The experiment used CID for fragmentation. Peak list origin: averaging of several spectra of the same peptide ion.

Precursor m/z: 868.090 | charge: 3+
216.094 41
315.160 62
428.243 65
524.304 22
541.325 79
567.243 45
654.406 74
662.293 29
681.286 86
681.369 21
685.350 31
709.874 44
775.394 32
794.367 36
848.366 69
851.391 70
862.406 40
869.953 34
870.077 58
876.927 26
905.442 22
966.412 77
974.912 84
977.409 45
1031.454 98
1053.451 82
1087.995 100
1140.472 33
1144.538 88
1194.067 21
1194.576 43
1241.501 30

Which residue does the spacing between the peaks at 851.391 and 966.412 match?
The observed gap, 115.021, agrees with the residue mass of aspartate (D), 115.027.

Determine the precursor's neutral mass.
2601.248 Da [(m/z − 1.00728) × 3].

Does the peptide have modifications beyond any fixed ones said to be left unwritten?
Nope.

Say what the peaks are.
567.24 (y4), 681.29 (y5), 794.37 (y6), 851.39 (y7), 966.41 (y8), 1053.45 (y9), 1241.50 (y11), 974.91 (y18(2+)), 1031.45 (y19(2+)), 1088.00 (y20(2+)), 1144.54 (y21(2+)), 1194.07 (y22(2+)), 216.09 (b2), 315.16 (b3), 428.24 (b4), 541.33 (b5), 654.41 (b6), 681.37 (b13(2+)), 709.87 (b14(2+)), 775.39 (b15(2+)), 524.30 (b5-17), 862.41 (precursor-17(3+)), 1194.58 (y22(2+) 13C)

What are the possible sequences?
TNVLLLGDHIGDLGMSDGLNYDNR
Assignment confidence: 99%

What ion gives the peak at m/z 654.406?
mz=654.406; ion=b6; description=the first 6 residues (TNVLLL), charge 1+

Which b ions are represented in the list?
b2, b3, b4, b5, b6, b13, b14 and b15.